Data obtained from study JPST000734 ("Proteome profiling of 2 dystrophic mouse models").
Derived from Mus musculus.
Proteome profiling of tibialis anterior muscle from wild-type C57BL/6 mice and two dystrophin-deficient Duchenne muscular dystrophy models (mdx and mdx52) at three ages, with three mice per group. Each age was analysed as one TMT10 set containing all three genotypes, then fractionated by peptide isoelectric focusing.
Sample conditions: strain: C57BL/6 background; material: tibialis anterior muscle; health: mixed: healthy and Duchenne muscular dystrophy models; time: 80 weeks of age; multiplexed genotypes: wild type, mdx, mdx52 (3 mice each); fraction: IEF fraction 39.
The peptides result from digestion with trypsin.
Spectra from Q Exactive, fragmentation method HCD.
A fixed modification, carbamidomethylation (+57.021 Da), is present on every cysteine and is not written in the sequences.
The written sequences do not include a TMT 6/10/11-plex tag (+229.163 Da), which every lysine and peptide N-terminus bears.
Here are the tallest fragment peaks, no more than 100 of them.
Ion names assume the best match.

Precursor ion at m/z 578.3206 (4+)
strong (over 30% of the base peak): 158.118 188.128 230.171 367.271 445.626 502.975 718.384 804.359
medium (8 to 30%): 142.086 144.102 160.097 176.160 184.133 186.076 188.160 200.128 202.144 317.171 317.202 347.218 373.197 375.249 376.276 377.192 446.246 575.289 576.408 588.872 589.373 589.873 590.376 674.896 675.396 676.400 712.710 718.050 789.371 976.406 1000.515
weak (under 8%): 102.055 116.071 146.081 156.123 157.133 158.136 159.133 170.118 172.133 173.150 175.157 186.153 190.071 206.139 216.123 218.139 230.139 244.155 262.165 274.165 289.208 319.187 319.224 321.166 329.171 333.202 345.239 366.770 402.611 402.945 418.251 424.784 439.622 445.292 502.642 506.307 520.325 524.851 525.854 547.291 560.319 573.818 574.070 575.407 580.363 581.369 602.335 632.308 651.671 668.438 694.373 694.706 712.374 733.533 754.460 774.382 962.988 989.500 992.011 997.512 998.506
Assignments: 376.276 is y1; 733.533 is y2; 367.271 is y2²⁺; 424.784 is y3²⁺; 402.611 is y4³⁺; 445.626 is y5³⁺; 502.975 is y7³⁺; 560.319 is y9³⁺; 317.202 is b1; 446.246 is b2; 575.289 is b3; 632.308 is b4; 804.359 is b6; 976.406 is b8; 789.371 is b11²⁺; 289.208 is a1; 418.251 is a2; 547.291 is a3; 573.818 is parent-H2O⁴⁺; 574.070 is parent-NH3⁴⁺; 602.335 is int(DEK); 102.055 is imm(E); 230.171 is whole tag; 402.945 is y4³⁺+i
Sequences that fit:
1. SEEGGDGDEKDKK	firm
Mods: only the fixed ones
Elemental formula: C86[13C]16H168N20[15N]4O35
Monoisotopic mass: 2309.2522 Da
Error: +0.5 ppm